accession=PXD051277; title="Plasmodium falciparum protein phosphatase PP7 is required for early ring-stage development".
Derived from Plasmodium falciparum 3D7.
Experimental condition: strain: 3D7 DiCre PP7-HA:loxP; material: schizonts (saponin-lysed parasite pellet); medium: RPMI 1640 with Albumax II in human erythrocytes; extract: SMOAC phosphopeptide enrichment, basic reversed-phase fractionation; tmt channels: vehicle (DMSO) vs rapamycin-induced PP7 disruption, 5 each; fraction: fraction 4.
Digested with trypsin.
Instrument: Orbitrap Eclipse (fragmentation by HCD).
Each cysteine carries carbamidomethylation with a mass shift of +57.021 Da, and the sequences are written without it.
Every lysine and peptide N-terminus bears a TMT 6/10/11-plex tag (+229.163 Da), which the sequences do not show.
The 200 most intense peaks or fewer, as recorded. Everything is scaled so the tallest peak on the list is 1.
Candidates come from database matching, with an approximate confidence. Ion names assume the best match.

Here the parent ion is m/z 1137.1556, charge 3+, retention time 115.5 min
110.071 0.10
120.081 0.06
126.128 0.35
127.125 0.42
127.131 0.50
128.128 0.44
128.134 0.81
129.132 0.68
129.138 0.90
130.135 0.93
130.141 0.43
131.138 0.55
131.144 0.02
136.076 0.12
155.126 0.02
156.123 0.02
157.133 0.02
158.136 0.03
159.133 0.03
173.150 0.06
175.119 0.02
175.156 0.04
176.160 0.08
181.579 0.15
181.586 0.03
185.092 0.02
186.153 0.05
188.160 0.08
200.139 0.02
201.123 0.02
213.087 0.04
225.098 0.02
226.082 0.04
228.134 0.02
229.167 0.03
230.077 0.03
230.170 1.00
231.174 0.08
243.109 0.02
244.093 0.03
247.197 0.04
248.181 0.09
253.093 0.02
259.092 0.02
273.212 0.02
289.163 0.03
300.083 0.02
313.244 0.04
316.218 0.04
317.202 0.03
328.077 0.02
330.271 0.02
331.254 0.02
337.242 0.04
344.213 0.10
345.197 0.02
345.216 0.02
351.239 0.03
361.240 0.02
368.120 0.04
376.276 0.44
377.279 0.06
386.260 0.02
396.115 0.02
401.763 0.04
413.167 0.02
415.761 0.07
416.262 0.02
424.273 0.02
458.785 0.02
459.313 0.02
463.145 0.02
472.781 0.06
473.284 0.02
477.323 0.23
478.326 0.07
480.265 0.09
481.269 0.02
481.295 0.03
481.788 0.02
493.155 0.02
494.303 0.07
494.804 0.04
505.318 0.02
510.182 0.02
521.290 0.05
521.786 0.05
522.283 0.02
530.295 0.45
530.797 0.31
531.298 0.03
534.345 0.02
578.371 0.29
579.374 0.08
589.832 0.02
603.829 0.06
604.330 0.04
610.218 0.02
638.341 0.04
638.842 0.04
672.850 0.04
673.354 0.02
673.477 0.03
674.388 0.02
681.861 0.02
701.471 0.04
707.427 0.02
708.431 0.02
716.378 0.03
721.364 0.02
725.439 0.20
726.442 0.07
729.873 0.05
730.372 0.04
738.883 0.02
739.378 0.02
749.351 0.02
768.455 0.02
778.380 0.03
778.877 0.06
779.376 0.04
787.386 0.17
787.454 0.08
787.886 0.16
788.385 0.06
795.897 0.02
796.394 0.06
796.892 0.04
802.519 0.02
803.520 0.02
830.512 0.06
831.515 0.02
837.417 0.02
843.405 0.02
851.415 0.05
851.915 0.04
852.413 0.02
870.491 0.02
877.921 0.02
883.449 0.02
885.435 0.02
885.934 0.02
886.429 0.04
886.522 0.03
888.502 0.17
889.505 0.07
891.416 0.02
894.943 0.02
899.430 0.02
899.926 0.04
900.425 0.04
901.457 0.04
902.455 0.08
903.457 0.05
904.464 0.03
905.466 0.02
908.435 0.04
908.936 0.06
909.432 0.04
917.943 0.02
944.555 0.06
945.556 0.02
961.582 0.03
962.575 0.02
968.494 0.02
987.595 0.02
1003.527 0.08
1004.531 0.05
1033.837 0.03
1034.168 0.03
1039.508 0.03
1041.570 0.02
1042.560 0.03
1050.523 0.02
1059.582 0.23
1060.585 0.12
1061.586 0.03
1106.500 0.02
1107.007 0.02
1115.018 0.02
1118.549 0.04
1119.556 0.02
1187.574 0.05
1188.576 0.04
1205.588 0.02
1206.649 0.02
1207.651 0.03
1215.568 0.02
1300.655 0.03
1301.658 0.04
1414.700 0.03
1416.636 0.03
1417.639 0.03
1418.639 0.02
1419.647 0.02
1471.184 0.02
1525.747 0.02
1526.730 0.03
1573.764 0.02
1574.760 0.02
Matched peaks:
376.28: y1 +K
477.32: y2 +T
578.37: y3 +T
725.44: y4 +F
888.50: y5 +Y
1003.53: y6 +D
1118.55: y7 +D
344.21: b1 +N
701.47: b2 +K
351.24: b2++
830.51: b3 +E
415.76: b3++
944.56: b4 +N
472.78: b4++
1059.58: b5 +D
530.30: b5++
1206.65: b6 +F
603.83: b6++
459.31: y2-H2O
707.43: y4-H2O
870.49: y5-H2O
1187.57: y8-H3PO4
1300.66: y9-H3PO4
1414.70: y10-H3PO4
1041.57: b5-H2O
1042.56: b5-NH3
521.29: b5-H2O++
638.34: b7-H3PO4++
316.22: a1
673.48: a2
802.52: a3
200.14: int. NI-CO
226.08: int. EN-H2O
228.13: int. NI
230.08: int. ND
243.11: int. QN
244.09: int. EN
396.12: int. IS[+79.9663]D
716.38: int. KEND
120.08: imm F
136.08: imm Y
230.17: intact tag
126.13: reporter
127.13: reporter
127.13: reporter
128.13: reporter
128.13: reporter
129.13: reporter
129.14: reporter
130.14: reporter
130.14: reporter
131.14: reporter
131.14: reporter
231.17: intact tag isotope
345.22: b1 isotope
377.28: y1 isotope
416.26: b3++ isotope
473.28: b4++ isotope
478.33: y2 isotope
530.80: b5++ isotope
531.30: b5++ 2nd isotope
579.37: y3 isotope
604.33: b6++ isotope
638.84: b7-H3PO4++ isotope
726.44: y4 isotope
803.52: a3 isotope
831.52: b3 isotope
889.51: y5 isotope
945.56: b4 isotope
1004.53: y6 isotope
1060.59: b5 isotope
1061.59: b5 2nd isotope
1119.56: y7 isotope
1188.58: y8-H3PO4 isotope
1207.65: b6 isotope
1301.66: y9-H3PO4 isotope
Match: NKENDFS[+79.9663]S[+79.9663]NDQNIS[+79.9663]DDYFTTK (probable, 95%)
Modified residues: phosphorylation on S7, phosphorylation on S8 and phosphorylation on S14; Chemical formula: C128[13C]12H215N31[15N]3O58P3; Theoretical neutral mass: 3408.4446 Da; Cleavages seen: 13 of 20; Source protein: Chloroquine resistance marker protein (PF3D7_1343800, C0H5G6); Protein's organism: Plasmodium falciparum